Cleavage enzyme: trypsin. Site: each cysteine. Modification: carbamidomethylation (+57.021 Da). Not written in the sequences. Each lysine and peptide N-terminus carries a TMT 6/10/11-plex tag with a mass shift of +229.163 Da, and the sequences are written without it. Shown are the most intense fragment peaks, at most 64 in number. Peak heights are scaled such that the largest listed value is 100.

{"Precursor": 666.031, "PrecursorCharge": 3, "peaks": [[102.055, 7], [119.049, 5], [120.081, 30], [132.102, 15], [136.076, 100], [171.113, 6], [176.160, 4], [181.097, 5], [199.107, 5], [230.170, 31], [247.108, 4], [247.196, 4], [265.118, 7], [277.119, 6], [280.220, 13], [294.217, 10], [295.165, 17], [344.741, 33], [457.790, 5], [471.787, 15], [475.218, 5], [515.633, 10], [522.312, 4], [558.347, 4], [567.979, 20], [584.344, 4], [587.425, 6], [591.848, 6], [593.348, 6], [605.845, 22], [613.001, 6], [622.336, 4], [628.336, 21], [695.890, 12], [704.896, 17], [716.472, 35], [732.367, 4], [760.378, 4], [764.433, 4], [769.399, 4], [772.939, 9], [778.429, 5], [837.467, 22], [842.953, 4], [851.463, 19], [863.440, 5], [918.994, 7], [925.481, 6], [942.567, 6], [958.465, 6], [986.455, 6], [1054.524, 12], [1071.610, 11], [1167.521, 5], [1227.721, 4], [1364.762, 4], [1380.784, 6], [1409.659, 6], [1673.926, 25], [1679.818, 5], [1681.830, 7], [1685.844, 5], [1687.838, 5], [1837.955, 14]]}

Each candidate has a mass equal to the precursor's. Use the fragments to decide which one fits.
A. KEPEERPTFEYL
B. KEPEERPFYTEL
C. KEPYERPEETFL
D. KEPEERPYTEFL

A

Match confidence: 0.99
Peak assignments: imm(Y) (136.08), b2 (716.47), cleaved tag (230.17), imm(F) (120.08), b6-NH3++ (605.85), b10++ (851.46), b8-NH3++ (704.90), y2 (295.17), y1 (132.10), b4++ (471.79), y8 (1054.52), b5 (1071.61), b1++ (294.22), imm(E) (102.06), b4 (942.57), int. PT-CO (171.11), int. FE (277.12), b1 (587.43), y7 (925.48), y11 (1409.66), int. PTFE (475.22), int. PT-H2O (181.10), int. PT (199.11), b9-NH3++ (778.43), b6 (1227.72), b10-NH3++ (842.95)